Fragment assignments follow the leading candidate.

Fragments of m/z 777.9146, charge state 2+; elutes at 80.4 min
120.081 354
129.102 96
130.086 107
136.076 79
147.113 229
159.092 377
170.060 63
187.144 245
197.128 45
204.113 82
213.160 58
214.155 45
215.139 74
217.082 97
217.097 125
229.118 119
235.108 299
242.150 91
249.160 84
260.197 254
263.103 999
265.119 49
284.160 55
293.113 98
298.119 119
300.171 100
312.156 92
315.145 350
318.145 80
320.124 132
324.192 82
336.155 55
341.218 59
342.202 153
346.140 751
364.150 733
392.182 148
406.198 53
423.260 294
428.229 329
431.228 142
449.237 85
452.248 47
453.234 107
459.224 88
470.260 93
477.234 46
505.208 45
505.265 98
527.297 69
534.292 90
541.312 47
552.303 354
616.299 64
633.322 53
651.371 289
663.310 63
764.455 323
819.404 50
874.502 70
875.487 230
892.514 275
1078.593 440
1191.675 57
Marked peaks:
147.113	y(1)
260.197	y(2)
423.260	y(3)
552.303	y(4)
651.371	y(5)
764.455	y(6)
892.514	y(7)
1078.593	y(8)
1191.675	y(9)
263.103	b(2)
364.150	b(3)
477.234	b(4)
663.310	b(5)
129.102	y(1)-H2O
130.086	y(1)-NH3
534.292	y(4)-H2O
874.502	y(7)-H2O
875.487	y(7)-NH3
346.140	b(3)-H2O
459.224	b(4)-H2O
235.108	a(2)
336.155	a(3)
449.237	a(4)
187.144	int TL-CO
197.128	int TL-H2O
213.160	int LV
214.155	int QL-CO
215.139	int TL
217.082	int DT
229.118	int VE
242.150	int QL
265.119	int EY-CO
293.113	int EY
300.171	int LW
315.145	int WQ
324.192	int LVE-H2O
341.218	int QLV
342.202	int LVE
392.182	int VEY
406.198	int EYL
428.229	int LWQ
470.260	int QLVE
505.265	int LVEY
527.297	int WQLV
541.312	int LWQL
120.081	imm(F)
136.076	imm(Y)
159.092	imm(W)
Proposed peptide: FDTLWQLVEYLK (prob. 99%)
Modifications: none
Calculated mass: 1553.8130 Da
Mass error: +1.1 ppm
Matched intensity: 88%
Bond coverage: 10 of 11
Neutral mass: 1553.815 Da
Order not fixed by the main ion series: F1-D2

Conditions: Species: Homo sapiens. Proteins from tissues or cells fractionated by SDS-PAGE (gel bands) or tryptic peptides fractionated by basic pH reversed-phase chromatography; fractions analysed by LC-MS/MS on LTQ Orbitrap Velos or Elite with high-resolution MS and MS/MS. Sample conditions: clinical group: histologically normal; time: adult; material: CD4+ T cells; extract: basic reversed-phase peptide fractionation; method: basic reversed-phase fractionation, LTQ Orbitrap Elite; fraction: 03. Cleaved with trypsin. Fragmentation mode: HCD.